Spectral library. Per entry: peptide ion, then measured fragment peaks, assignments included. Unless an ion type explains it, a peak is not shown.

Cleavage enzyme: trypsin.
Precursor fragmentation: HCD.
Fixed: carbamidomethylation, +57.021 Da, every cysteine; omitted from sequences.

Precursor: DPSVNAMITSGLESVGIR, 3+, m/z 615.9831
143.117	10 <GL-CO internal>
158.092	4 <y1-NH3>
171.112	3 <GL internal>
175.119	23 <y1>
185.092	6 <a2>
186.087	5 <NA internal>
215.139	4 <IT internal>
228.099	3 <TSG-H2O internal>
243.133	3 <LE internal>
246.109	3 <TSG internal>
282.109	14 <b3-H2O>
288.204	3 <y2>
300.156	3 <GLE internal>
317.127	6 <NAM internal>
328.199	5 <y3-NH3>
345.225	34 <y3>
381.176	5 <b4-H2O>
444.294	19 <y4>
469.240	5 <PSVNA internal>
531.326	79 <y5>
566.257	4 <b6-H2O>
567.249	4 <b6-NH3>
584.267	49 <b6>
642.362	12 <y6-H2O>
660.367	100 <y6>
697.294	5 <b7-H2O>
715.309	42 <b7>
773.454	24 <y7>
811.375	4 <b8-NH3>
828.398	19 <b8>
830.480	50 <y8>
917.502	39 <y9>
1000.539	4 <y10-H2O>
1018.550	34 <y10>
1056.479	6 <b11-NH3>
Confidence: 99%

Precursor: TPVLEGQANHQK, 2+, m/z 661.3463
169.134	22 <PV-CO internal>
171.113	44 <a2>
197.129	19 <PV internal>
199.108	52 <b2>
257.161	8 <y2-H2O>
280.164	9 <b3-H2O>
298.176	100 <b3>
411.262	20 <b4>
412.231	20 <y3>
526.274	19 <y4>
610.825	37 <y11²⁺>
652.842	22 <prec-NH3²⁺>
765.368	22 <y7-NH3>
782.388	78 <y7>
893.431	12 <b9-NH3>
911.444	78 <y8>
1024.523	91 <y9>
1123.595	45 <y10>
Confidence: 99%